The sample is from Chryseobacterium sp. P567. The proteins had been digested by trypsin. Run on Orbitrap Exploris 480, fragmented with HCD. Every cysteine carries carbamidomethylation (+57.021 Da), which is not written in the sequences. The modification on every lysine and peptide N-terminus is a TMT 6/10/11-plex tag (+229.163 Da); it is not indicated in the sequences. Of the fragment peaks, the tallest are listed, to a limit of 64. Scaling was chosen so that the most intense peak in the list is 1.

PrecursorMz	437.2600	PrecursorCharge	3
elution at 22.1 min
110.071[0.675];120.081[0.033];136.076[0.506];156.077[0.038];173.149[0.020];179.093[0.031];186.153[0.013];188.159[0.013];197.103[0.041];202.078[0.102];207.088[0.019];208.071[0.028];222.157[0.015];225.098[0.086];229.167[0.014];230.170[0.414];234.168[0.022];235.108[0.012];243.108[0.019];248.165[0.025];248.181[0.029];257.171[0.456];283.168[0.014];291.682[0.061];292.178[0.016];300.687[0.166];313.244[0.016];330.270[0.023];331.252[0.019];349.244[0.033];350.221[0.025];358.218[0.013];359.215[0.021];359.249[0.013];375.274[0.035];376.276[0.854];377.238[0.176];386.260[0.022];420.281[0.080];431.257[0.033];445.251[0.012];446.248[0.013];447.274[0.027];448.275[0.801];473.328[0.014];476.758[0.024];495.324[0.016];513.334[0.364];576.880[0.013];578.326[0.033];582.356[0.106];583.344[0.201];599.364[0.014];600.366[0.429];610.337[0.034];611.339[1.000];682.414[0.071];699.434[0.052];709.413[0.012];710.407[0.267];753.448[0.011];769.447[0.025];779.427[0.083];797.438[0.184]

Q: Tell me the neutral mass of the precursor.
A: It is 1308.758 Da, since (m/z − 1.00728) × 3 gives that value.

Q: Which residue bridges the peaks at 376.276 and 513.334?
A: For a gap of 137.058, the match is histidine (H), with residue mass 137.059.

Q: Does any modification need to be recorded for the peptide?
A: Nope.

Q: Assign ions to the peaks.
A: {"376.276": "y1", "513.334": "y2", "257.171": "y2 2+", "600.366": "y3", "300.687": "y3 2+", "699.434": "y4", "350.221": "y4 2+", "377.238": "b1", "448.275": "b2", "611.339": "b3", "710.407": "b4", "797.438": "b5", "359.249": "y1-NH3", "495.324": "y2-H2O", "582.356": "y3-H2O", "291.682": "y3-H2O 2+", "682.414": "y4-NH3", "779.427": "b5-H2O", "349.244": "a1", "420.281": "a2", "583.344": "a3", "769.447": "a5", "431.257": "precursor-H2O 3+", "197.103": "internal SH-CO", "207.088": "internal SH-H2O", "225.098": "internal SH", "235.108": "internal AY", "110.071": "imm. H", "120.081": "imm. F", "136.076": "imm. Y", "230.170": "whole tag"}

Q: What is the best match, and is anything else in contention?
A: FAYVSHK - 0.99

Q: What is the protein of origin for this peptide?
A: 3-hydroxyacyl-CoA dehydrogenase (AOB46_11055, A0A0N0ZUM3, Chryseobacterium indologenes), residues 375 to 381 (not unique: other genes encoding it, 5).